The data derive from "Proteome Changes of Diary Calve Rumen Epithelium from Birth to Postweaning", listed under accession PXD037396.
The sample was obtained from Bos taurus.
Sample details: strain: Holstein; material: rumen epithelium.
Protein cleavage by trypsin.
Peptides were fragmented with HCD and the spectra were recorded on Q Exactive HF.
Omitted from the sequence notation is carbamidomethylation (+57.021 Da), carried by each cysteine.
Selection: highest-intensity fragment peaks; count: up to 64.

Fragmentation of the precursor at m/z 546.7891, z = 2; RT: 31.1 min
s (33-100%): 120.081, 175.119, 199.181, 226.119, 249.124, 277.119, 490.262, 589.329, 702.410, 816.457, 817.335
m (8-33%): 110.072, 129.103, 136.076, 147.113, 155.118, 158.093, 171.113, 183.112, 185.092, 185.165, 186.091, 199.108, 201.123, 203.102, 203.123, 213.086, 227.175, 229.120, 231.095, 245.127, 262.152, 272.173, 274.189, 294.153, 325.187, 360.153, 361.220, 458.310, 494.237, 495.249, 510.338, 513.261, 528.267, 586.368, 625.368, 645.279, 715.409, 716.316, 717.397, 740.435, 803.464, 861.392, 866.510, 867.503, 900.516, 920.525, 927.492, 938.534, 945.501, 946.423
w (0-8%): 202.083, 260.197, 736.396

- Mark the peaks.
  120.081: immonium F, 249.124: a_2, 274.189: y_2, 277.119: b_2, 360.153: b_3-H2O, 458.310: y_4, 586.368: y_5, 715.409: y_6, 816.457: y_7, 927.492: y_8-H2O, 945.501: y_8

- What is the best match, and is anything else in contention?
  FETEQALRV (99%)

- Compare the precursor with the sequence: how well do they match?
  The theoretical m/z is 546.7878, which gives an error of +2.3 ppm.

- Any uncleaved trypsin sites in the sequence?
  Yes, 1; the enzyme did not cut after R8.

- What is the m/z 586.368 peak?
  m/z 586.368 = y_5; the last 5 residues (QALRV), charge 1+.

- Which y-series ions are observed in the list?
  y2, y4, y5, y6, y7 and y8.